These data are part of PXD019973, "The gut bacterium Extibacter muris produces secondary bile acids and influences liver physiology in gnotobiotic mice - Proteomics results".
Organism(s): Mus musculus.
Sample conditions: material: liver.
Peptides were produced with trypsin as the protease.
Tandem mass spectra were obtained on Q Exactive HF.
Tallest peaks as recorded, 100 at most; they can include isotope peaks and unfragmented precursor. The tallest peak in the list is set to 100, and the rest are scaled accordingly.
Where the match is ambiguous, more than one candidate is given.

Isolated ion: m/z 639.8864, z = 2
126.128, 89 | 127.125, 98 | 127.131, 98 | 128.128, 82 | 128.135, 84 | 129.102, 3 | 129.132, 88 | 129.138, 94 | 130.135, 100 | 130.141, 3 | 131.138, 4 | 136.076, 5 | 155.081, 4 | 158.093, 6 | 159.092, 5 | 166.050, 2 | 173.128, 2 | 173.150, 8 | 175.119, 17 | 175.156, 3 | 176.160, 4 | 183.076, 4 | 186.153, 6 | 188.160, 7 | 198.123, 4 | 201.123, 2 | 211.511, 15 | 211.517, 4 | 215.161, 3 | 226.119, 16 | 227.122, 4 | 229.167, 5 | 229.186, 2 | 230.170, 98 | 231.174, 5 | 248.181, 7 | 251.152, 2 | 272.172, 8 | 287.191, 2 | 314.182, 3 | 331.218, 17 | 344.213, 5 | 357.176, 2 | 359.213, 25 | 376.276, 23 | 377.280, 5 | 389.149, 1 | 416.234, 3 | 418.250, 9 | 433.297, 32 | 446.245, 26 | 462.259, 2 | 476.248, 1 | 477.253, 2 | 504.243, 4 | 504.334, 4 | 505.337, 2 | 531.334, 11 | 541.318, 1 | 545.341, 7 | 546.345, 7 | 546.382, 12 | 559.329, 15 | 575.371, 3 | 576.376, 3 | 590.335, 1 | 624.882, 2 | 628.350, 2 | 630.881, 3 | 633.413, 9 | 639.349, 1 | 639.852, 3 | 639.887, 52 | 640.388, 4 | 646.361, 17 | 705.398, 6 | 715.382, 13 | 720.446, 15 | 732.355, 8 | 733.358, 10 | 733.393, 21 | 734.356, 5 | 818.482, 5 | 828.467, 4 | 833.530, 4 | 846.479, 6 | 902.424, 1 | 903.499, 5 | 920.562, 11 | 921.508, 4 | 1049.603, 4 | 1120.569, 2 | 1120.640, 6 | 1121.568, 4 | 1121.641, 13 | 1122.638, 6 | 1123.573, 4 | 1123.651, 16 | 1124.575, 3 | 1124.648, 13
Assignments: {"126.128": "reporter ion", "127.125": "reporter ion", "127.131": "reporter ion", "128.128": "reporter ion", "128.135": "reporter ion", "129.132": "reporter ion", "129.138": "reporter ion", "130.135": "reporter ion", "130.141": "reporter ion", "131.138": "reporter ion", "173.128": "int. SL-CO", "201.123": "int. SL", "230.170": "whole tag", "231.174": "whole tag 13C", "331.218": "a1", "359.213": "b1", "376.276": "y1", "377.280": "y1 13C", "418.250": "a2", "433.297": "y2", "446.245": "b2", "531.334": "a3", "541.318": "b3-H2O", "546.382": "y3", "559.329": "b3", "628.350": "b4-H2O", "630.881": "precursor-H2O^2", "633.413": "y4", "639.887": "precursor^2", "640.388": "precursor^2 13C", "646.361": "b4", "705.398": "a5", "715.382": "b5-H2O", "720.446": "y5", "733.393": "b5", "818.482": "a6", "828.467": "b6-H2O", "833.530": "y6", "846.479": "b6", "903.499": "b7", "920.562": "y7"}
Plausible peptides:
- [TMT6plex]-ESLSSIGK[TMT6plex] - 0.99
Elemental formula: C50[13C]8H101N11[15N]2O18; Calculated mass: 1277.7597 Da; Share of listed intensity explained: 80%; Cleavages seen: 7 of 7; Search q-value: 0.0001; Protein's organism: Mus musculus